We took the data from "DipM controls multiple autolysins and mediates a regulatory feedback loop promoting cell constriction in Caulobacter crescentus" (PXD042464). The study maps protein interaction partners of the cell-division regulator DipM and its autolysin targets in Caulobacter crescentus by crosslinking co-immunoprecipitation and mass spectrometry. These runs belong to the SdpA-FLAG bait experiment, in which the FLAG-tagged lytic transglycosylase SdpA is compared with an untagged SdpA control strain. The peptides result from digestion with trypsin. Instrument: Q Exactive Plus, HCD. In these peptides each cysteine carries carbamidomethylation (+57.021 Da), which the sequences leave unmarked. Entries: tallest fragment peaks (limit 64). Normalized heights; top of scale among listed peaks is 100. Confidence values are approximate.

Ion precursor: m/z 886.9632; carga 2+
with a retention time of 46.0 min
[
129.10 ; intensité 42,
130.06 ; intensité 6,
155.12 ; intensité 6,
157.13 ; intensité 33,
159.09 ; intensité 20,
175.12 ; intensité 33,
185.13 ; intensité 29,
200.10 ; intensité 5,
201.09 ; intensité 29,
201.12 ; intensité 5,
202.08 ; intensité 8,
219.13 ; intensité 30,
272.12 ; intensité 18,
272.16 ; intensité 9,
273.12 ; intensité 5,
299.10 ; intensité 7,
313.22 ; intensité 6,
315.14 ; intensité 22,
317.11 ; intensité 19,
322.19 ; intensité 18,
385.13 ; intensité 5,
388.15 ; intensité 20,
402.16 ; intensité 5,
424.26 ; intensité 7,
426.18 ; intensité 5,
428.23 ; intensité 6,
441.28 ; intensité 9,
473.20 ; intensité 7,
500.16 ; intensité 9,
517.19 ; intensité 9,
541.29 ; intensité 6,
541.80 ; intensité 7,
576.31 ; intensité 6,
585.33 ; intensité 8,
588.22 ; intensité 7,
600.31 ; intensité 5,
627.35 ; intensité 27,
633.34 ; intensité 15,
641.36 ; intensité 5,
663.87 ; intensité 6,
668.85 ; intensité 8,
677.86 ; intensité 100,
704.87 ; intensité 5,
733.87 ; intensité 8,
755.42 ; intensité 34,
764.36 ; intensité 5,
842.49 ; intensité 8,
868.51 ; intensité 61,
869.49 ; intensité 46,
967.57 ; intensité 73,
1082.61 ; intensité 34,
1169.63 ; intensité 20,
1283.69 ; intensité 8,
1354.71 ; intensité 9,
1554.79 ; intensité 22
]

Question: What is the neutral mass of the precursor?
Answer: Taking the proton mass 1.00728 off the m/z and then multiplying by 2 gives 1771.912 Da.

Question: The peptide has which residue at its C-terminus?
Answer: Serine (S)

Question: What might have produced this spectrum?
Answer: KIAQWQLVDSNAEALS
P(correct): 99%

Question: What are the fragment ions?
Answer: int. IA-CO (157.13), W immonium (159.09), int. IA (185.13), int. AQ (200.10), int. AE (201.09), y2-H2O (201.12), int. SN (202.08), y2 (219.13), int. AEA (272.12), y3-H2O (272.16), int. SNA (273.12), int. DSN-H2O (299.10), b3 (313.22), int. QW (315.14), int. DSN (317.11), int. DSNA (388.15), int. SNAE (402.16), b4-NH3 (424.26), int. WQL (428.23), b4 (441.28), b9++ (541.80), b10-H2O++ (576.31), b10++ (585.33), b11-H2O++ (633.34), b12-H2O++ (668.85), b12++ (677.86), b13-NH3++ (733.87), b6 (755.42), b7 (868.51), b8 (967.57), b9 (1082.61), b10 (1169.63), b12 (1354.71), b14 (1554.79)

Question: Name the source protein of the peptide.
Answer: Soluble lytic murein transglycosylase SdpA (sdpA, A0A0H3C7P1), residues 88 to 103.